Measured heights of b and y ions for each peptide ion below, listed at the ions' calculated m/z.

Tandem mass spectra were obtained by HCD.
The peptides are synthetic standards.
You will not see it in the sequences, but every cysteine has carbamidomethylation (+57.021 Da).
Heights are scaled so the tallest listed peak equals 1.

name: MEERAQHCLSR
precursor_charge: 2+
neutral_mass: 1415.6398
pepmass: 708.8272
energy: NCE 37
# mass|Rel. Int.|Ion
175.1190|0.47|y1
261.0904|0.17|b2
262.1510|0.10|y2
375.2350|0.10|y3
390.1329|0.07|b3
436.2138|0.07|y7^2
441.6980|0.10|b7^2
514.2643|0.33|y8^2
521.7133|0.27|b8^2
535.2657|0.23|y4
546.2341|0.13|b4
578.7856|1.00|y9^2
617.2712|0.07|b5
621.7714|0.07|b10^2
643.3069|0.07|y10^2
672.3246|0.37|y5
745.3298|0.23|b6
800.3832|0.20|y6
871.4203|0.50|y7
882.3887|0.23|b7
1242.5354|0.07|b10

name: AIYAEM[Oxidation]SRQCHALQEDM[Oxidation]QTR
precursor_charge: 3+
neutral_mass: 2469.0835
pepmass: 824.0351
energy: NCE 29
# mass|Rel. Int.|Ion
185.1284|0.33|b2
348.1918|0.44|b3
551.2606|0.33|y4
622.7880|0.33|y10^2
666.2875|0.22|y5
682.2977|0.78|b11^2
717.8163|1.00|b12^2
774.3583|0.56|b13^2
838.3876|0.22|b14^2
923.3887|0.44|y7
960.4224|0.22|b16^2
1026.4382|0.22|y16^2
1036.4728|0.56|y8
1061.9568|0.78|y17^2
1143.4884|0.78|y18^2
1226.5293|0.22|b10

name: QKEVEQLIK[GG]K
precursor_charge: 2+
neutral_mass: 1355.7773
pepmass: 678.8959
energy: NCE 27
# mass|Rel. Int.|Ion
147.1128|0.32|y1
257.1608|0.07|b2
386.2034|0.27|b3
389.2507|0.88|y2
485.2718|0.13|b4
502.3347|0.40|y3
605.8431|0.09|b9^2
614.3144|0.08|b5
614.8666|0.35|y9^2
615.4188|0.27|y4
743.4774|0.44|y5
855.4570|0.13|b7
872.5200|0.84|y6
968.5411|0.20|b8
971.5884|0.46|y7
1100.6310|1.00|y8
1210.6790|0.15|b9

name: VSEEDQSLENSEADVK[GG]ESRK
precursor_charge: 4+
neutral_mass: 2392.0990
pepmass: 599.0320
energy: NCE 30
# mass|Rel. Int.|Ion
147.1128|0.02|y1
187.1077|0.09|b2
303.2139|0.01|y2
316.1503|0.02|b3
381.2169|0.01|y5^2
390.2459|0.06|y3
430.7511|0.06|y6^2
445.1929|0.06|b4
488.2645|0.06|y7^2
519.2885|0.07|y4
523.7831|0.19|y8^2
540.2725|0.02|y13^3
560.2198|0.10|b5
588.3044|0.21|y9^2
631.8204|0.41|y10^2
688.2784|0.08|b6
688.8419|0.89|y11^2
736.3401|0.07|y18^3
753.3632|1.00|y12^2
761.4265|0.12|y5
775.3104|0.16|b7
809.9052|0.23|y13^2
853.4212|0.23|y14^2
860.4948|0.09|y6
888.3945|0.04|b8
917.4505|0.02|y15^2
974.9640|0.04|y16^2
1039.4852|0.04|y17^2
1046.5588|0.08|y8
1175.6014|0.02|y9
1262.6335|0.01|y10

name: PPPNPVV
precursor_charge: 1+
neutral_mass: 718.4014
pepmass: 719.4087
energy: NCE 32
# mass|Rel. Int.|Ion
195.1128|0.08|b2
314.2074|0.26|y3
406.2085|0.20|b4
428.2504|0.04|y4
503.2613|0.02|b5
525.3031|0.17|y5
602.3297|0.03|b6
622.3559|1.00|y6

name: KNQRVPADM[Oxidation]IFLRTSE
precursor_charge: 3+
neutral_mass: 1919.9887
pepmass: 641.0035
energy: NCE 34
# mass|Rel. Int.|Ion
148.0604|0.22|y1
235.0925|0.11|y2
243.1452|0.05|b2
264.1561|0.07|b4^2
313.6903|0.07|b5^2
336.1401|0.03|y3
362.2166|0.04|b6^2
371.2037|0.01|b3
376.7005|0.04|y6^2
397.7352|0.12|b7^2
455.2487|0.65|b8^2
492.2412|0.22|y4
506.7602|0.02|y8^2
527.3049|0.12|b4
528.7664|0.32|b9^2
585.3084|0.09|b10^2
605.3253|0.54|y5
626.3733|0.12|b5
648.3187|0.04|y11^2
658.8427|0.03|b11^2
715.3846|0.01|b12^2
752.3937|1.00|y6
775.9034|0.04|y13^2
794.4631|0.07|b7
839.9327|0.08|y14^2
865.4778|0.73|y7
896.9542|0.29|y15^2
909.4901|0.16|b8
1012.5132|0.07|y8
1056.5255|0.04|b9
1127.5402|0.02|y9
1295.6300|0.01|y11

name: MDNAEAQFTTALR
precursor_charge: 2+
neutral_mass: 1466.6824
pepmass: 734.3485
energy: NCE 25
# mass|Rel. Int.|Ion
175.1190|0.11|y1
247.0747|0.16|b2
288.2030|0.09|y2
359.2401|0.12|y3
361.1176|0.35|b3
432.1548|0.31|b4
460.2878|0.18|y4
554.2933|0.01|y10^2
561.1973|0.22|b5
561.3355|0.34|y5
611.3148|0.07|y11^2
632.2344|0.10|b6
668.8282|0.02|y12^2
708.4039|0.57|y6
760.2930|0.09|b7
836.4625|0.60|y7
907.3615|0.04|b8
907.4996|1.00|y8
1008.4091|0.02|b9
1036.5422|0.64|y9
1107.5793|0.22|y10
1221.6222|0.08|y11
1336.6492|0.06|y12

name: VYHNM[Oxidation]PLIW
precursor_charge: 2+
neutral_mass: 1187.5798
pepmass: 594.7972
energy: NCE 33
# mass|Rel. Int.|Ion
205.0972|0.73|y1
318.1812|0.23|y2
331.1418|0.31|b5^2
379.6682|0.24|b6^2
400.1979|0.13|b3
436.2102|0.10|b7^2
492.7522|0.02|b8^2
514.2408|0.21|b4
528.3181|0.02|y4
661.2762|1.00|b5
758.3290|0.11|b6
871.4131|0.59|b7
984.4971|0.27|b8

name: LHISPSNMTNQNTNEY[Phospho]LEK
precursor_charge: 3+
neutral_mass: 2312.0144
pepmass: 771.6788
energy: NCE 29
# mass|Rel. Int.|Ion
147.1128|0.28|y1
251.1503|1.00|b2
276.1554|0.11|y2
364.2343|0.53|b3
375.2007|0.13|b7^2
389.2395|0.10|y3
451.2664|0.40|b4
612.2955|0.15|b11^2
632.2691|0.35|y4
635.3511|0.11|b6
749.3940|0.87|b7
761.3117|0.13|y5
875.3546|0.58|y6
880.4346|0.61|b8
976.4023|0.58|y7
981.4822|0.37|b9
1090.4452|0.75|y8
1223.5837|0.10|b11
1332.5468|0.27|y10